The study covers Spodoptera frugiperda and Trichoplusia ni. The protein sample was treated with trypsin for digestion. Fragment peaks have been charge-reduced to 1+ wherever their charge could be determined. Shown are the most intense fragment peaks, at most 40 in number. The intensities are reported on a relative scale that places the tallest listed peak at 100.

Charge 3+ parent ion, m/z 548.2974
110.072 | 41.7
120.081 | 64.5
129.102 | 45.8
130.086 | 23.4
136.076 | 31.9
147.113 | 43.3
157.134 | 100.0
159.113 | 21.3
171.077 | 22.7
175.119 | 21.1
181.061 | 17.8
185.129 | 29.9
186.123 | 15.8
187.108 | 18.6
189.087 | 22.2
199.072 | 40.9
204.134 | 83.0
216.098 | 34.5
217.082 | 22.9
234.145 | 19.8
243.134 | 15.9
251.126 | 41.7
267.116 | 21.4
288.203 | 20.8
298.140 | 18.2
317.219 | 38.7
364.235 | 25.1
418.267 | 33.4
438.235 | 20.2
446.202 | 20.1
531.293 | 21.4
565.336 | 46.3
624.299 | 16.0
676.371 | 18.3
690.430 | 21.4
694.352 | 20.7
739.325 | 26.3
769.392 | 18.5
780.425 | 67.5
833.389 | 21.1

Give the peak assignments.
110.072 is immonium H, 120.081 is immonium F, 129.102 is y1-18, 130.086 is y1-17, 147.113 is y1, 234.145 is y2, 364.235 is b3, 438.235 is y4, 624.299 is y6, 690.430 is b6, 739.325 is y7

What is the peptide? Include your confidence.
LLHLVNLTDADGFSK (prob. 0.99)

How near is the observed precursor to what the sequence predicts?
Theory gives m/z 548.2982; the error is then -1.4 ppm.

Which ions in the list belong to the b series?
b3 and b6.

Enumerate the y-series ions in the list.
y1, y2, y4, y6 and y7.